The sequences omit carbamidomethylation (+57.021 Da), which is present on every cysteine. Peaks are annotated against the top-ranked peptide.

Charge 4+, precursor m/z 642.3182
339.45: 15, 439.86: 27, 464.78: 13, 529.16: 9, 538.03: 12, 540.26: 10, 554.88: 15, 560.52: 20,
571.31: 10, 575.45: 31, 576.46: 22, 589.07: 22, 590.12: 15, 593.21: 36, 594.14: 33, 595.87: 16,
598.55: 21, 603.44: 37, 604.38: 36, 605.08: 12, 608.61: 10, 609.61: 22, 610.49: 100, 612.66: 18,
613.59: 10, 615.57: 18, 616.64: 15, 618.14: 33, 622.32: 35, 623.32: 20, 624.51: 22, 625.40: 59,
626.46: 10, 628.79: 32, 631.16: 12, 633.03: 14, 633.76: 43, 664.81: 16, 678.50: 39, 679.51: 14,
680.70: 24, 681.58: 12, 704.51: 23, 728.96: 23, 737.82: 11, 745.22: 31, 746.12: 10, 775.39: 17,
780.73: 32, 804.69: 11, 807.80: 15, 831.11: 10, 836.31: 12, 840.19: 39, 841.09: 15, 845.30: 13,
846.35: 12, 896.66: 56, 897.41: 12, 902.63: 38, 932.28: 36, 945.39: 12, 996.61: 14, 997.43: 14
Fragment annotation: {"575.45": "y5", "704.51": "y6", "775.39": "y7", "680.70": "y12++", "745.22": "y13++", "780.73": "y14++", "845.30": "y15++", "902.63": "y16++", "439.86": "b7++", "840.19": "b14++", "896.66": "b15++", "932.28": "b16++", "996.61": "b17++"}
Candidate sequences:
- [+27.9949]-KVQHELDEAEERADIAESQVNK, 0.55
Neutral mass: 2565.244 Da

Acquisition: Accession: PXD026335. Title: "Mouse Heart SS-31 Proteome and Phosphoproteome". The sample was taken from Mus musculus. Conditions of this sample: material: heart; extract: phosphopeptide enrichment (Fe-IMAC); method: LTQ Orbitrap Velos, CID ion trap MS/MS. The proteins had been digested by trypsin. Fragmentation | CID. Fragment m/z values are accurate only to about 0.5.